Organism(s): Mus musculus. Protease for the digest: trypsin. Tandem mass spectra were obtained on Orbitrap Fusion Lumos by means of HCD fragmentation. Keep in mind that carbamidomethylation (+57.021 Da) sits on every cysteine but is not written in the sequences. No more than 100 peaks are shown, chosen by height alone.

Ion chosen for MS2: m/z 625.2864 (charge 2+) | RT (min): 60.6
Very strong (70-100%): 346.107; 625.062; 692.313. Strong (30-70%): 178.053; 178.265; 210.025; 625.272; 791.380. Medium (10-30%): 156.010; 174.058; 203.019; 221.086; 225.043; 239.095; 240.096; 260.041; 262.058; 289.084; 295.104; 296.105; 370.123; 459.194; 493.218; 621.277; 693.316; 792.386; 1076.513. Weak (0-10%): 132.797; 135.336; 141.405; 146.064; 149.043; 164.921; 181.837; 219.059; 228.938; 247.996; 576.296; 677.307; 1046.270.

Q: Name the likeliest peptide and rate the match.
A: (+42.01)-MDGLVAQCSAR
Reliability: confident

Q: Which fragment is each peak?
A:
ion	m/z
a1	146.06
b1	174.06
b2	289.08
b3	346.11
b4	459.19
y4	493.22
y5	621.28
y6	692.31
y6 13C	693.32
y7	791.38
y7 13C	792.39
y10	1076.51